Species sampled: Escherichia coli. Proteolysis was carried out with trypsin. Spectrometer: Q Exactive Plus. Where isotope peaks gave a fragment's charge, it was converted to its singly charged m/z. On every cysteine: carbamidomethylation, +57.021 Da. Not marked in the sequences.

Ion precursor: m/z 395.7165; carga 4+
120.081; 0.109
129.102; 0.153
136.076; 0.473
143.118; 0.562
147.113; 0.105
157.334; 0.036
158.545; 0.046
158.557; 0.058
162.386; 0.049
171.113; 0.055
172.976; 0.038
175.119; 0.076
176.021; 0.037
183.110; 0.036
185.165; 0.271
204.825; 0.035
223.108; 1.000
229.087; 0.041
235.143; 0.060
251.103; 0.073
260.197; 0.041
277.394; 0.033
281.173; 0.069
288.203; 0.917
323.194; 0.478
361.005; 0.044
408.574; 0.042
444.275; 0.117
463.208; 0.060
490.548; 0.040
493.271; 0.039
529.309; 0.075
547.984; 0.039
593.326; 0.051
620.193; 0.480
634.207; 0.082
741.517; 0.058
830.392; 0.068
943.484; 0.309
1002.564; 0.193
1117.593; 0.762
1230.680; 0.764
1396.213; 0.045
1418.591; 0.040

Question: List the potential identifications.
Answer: SYVLDDSRIKDLR
Confidence: confident
Lower-ranked matches: nothing close

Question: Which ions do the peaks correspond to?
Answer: 223.11 is a2, 288.20 is y2, 1230.68 is y10, 1117.59 is y9, 136.08 is immonium Y, 1002.56 is y8, 444.28 is y7++, 175.12 is y1, 251.10 is b2, 493.27 is y8-NH3++

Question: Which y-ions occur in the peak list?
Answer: y1, y2, y7, y8, y9 and y10.

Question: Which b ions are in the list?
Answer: b2.